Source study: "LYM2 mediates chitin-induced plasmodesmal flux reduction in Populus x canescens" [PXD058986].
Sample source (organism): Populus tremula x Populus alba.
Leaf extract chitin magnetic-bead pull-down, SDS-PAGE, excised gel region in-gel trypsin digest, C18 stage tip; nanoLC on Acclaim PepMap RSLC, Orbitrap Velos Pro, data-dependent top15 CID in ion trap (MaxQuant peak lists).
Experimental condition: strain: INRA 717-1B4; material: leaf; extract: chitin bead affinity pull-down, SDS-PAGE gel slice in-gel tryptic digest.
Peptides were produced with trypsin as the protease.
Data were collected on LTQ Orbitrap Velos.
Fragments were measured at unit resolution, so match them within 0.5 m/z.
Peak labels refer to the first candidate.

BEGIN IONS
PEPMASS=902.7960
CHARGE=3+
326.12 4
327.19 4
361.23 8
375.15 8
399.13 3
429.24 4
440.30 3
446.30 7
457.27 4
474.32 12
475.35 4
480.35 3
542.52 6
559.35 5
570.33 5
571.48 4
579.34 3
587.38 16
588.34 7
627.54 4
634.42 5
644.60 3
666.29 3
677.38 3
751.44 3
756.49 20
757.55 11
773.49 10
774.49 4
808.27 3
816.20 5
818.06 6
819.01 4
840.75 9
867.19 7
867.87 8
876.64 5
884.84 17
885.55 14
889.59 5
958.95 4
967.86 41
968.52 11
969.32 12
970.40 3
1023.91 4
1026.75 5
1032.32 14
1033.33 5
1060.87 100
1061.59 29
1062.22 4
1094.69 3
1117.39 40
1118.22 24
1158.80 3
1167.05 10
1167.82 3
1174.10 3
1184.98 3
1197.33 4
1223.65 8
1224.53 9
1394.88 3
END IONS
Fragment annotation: 579.34 [y4], 666.29 [y5], 967.86 [y18++], 1032.32 [y19++], 1060.87 [y20++], 1117.39 [y21++], 1167.05 [y22++], 375.15 [b3], 474.32 [b4], 587.38 [b5], 773.49 [b7], 840.75 [b16++], 457.27 [b4-NH3], 570.33 [b5-NH3], 756.49 [b7-NH3], 559.35 [a5], 475.35 [b4 isotope], 588.34 [b5 isotope], 757.55 [b7-NH3 isotope]
Top hit: IFNVLGEPVDDLGPVDTGTTSPIH(+57.02)R, probability 0.70